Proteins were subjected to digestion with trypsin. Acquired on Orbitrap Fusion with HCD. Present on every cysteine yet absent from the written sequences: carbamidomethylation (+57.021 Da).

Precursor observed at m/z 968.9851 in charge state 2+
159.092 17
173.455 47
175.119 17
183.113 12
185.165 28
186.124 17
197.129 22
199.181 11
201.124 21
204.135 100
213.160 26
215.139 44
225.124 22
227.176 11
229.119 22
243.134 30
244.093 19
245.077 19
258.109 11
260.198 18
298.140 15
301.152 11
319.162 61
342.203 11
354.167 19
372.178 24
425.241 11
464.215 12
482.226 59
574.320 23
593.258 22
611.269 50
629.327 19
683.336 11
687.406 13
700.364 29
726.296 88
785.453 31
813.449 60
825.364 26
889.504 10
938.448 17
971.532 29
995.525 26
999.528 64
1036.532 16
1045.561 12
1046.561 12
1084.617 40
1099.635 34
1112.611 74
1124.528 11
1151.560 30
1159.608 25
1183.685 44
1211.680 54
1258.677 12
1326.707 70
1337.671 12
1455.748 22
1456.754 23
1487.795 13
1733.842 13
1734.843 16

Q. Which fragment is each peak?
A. y2 +GK at 204.135, y3 +D at 319.162, y4 +Y at 482.226, y5 +E at 611.269, y6 +N(deam) at 726.296, y7 +V at 825.364, y8 +L at 938.448, y9 +W at 1124.528, b2 +LT at 215.139, b5 +REE at 629.327, b6 +A at 700.364, b7 +I at 813.449, b8 +W at 999.528, b9 +L at 1112.611, b10 +V at 1211.680, b11 +N(deam) at 1326.707, b12 +E at 1455.748, b14 +YD at 1733.842, y2-H2O at 186.124, y3-H2O at 301.152, y4-H2O at 464.215, y5-H2O at 593.258, b2-H2O at 197.129, b6-NH3 at 683.336, a7 at 785.453, a8 at 971.532, a9 at 1084.617, a10 at 1183.685, internal LV-CO at 185.165, internal LV at 213.160, internal N(deam)E at 245.077, W immonium at 159.092, b12 isotope at 1456.754, b14 isotope at 1734.843

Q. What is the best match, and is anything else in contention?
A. LTREEAIWLVN(deam)EYDGK 99%

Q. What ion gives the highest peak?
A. Assignment for m/z 204.135: y2, i.e. the last 2 residues (GK), charge 1+.

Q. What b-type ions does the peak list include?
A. b2, b5, b6, b7, b8, b9, b10, b11, b12 and b14.

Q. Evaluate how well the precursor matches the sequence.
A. The calculated m/z equals 968.9862; accordingly, the error equals -1.1 ppm.

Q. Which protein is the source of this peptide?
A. N-acetyl sugar amidotransferase (HMPREF0397_1941, D5RFF6), residues 309 to 324.